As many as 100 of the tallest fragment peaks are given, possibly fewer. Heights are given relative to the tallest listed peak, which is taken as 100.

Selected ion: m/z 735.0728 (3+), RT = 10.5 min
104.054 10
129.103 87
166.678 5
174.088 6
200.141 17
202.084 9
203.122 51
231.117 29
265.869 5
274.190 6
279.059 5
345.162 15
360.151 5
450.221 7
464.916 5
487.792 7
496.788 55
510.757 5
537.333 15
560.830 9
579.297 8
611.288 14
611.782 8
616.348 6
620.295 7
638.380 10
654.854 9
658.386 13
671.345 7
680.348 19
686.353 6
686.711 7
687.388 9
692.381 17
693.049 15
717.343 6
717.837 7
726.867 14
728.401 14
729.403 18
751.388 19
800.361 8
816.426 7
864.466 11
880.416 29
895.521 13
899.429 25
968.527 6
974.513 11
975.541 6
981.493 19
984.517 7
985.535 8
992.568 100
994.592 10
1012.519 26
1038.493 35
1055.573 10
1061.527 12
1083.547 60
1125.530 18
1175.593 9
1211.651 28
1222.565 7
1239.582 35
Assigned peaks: 537.33 = y4; 638.38 = y5; 895.52 = y8; 992.57 = y9; 496.79 = y9^2; 560.83 = y10^2; 658.39 = y18^3; 800.36 = b7; 899.43 = b8; 450.22 = b8^2; 1012.52 = b9; 1083.55 = b10; 1211.65 = b11; 654.85 = b12^2; 726.87 = b14^2; 129.10 = y1-H2O; 975.54 = y9-NH3; 487.79 = y9-H2O^2; 984.52 = a9; 729.40 = prec-NH3^3
Rank 1: DDVERGQVLAKPGSITPHRK (strong)
Modifications: none | Molecular formula: C94H159N31O30 | Calculated mass: 2202.1869 Da | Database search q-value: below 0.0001 | Neutral mass: 2202.197 Da | Residues whose order the peaks leave open: V3-Q7, G13-S14, P17-K20
Probable co-eluting peptide: MVNSGTEATM[+15.9949]SAVR (2+, m/z 735.34): 231.12 = b2; 274.19 = y2; 345.16 = b3; 579.30 = y5; 680.35 = y6; 751.39 = y7; 1038.49 = y10; 1125.53 = y11; 1239.58 = y12

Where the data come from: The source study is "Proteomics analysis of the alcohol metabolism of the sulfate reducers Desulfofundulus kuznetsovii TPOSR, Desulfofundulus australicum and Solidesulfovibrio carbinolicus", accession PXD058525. Experimental condition: material: cells; genotype: wild type; treatment: electron donor: ethanol; dose: 20 mM; medium: sulfate basal medium with cobalt and vitamin B12; time: mid-exponential phase. The proteins underwent trypsin digestion. The instrument was Orbitrap Exploris 480, and the fragmentation method was HCD.